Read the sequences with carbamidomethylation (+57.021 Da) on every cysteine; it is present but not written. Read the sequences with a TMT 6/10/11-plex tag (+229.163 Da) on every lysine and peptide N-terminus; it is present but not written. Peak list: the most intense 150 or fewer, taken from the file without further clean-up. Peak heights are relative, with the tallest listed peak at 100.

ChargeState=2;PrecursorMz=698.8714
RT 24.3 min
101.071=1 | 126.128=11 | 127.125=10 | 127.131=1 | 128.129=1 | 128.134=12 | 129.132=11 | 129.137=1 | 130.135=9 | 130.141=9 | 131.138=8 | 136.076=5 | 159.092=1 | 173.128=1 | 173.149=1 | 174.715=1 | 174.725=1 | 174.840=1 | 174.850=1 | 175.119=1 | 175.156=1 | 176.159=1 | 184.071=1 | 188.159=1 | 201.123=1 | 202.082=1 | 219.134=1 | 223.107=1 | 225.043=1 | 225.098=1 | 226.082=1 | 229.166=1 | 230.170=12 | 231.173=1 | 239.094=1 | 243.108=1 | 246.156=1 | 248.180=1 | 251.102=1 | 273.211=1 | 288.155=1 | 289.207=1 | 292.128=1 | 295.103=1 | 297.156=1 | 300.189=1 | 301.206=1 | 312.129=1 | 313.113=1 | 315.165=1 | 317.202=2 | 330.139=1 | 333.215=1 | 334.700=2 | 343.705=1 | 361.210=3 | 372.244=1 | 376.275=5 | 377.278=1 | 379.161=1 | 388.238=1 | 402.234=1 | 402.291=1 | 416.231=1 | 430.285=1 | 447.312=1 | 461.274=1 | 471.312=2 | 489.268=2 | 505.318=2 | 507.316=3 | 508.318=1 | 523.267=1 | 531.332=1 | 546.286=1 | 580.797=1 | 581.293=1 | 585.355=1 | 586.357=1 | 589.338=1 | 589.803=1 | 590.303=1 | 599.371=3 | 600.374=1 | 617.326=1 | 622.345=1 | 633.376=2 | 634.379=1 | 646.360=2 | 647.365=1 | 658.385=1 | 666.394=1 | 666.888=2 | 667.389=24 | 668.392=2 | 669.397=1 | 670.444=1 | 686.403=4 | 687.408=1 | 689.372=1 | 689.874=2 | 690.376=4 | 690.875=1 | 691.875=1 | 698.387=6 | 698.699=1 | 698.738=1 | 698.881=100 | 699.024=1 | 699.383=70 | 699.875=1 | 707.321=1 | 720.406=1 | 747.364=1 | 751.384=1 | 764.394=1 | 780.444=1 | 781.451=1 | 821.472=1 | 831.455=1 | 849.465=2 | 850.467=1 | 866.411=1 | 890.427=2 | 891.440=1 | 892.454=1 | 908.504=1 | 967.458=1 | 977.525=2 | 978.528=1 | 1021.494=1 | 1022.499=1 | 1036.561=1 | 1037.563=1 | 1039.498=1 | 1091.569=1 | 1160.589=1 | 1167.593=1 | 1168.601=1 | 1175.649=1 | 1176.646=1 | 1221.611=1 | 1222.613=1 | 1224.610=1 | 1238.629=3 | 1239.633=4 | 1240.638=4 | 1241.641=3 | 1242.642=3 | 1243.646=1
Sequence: SLTDEDMK
Reliability: 0.90
PTMs: only the fixed ones; Formula: C53[13C]8H103N11[15N]2O21S; Calculated monoisotopic mass: 1395.7321 Da; Intensity explained: 25%; Bond coverage: 7 of 7; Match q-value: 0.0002
Marked peaks: 128.13 (tag reporter); 230.17 (tag ion); 129.13 (tag reporter); 126.13 (tag reporter); 127.13 (tag reporter); 130.14 (tag reporter); 130.14 (tag reporter); 131.14 (tag reporter); 376.28 (y1); 507.32 (y2); 890.43 (b6); 646.36 (b4); 317.20 (b1); 751.38 (y4); 129.14 (tag reporter); 430.29 (b2); 128.13 (tag reporter); 127.13 (tag reporter); 231.17 (tag ion isotope); 967.46 (y6); 531.33 (b3); 289.21 (a1); 508.32 (y2 isotope); 622.35 (y3); 377.28 (y1 isotope); 402.29 (a2); 647.37 (b4 isotope); 866.41 (y5)
Likely co-fragmented peptide: MQQFQEK (2+), giving 489.27 (b2); 505.32 (y2); 617.33 (b3); 633.38 (y3); 764.39 (b4); 780.44 (y4); 892.45 (b5); 908.50 (y5); 1021.49 (b6); 1036.56 (y6)

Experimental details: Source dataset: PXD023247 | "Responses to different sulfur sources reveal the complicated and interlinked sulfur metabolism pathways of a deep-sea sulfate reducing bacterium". Derived from Oceanidesulfovibrio marinus. Sample details: run type: fraction series; strain: CS1; material: cells. Proteins were digested with trypsin. Instrument: Q Exactive Plus (fragmentation by HCD).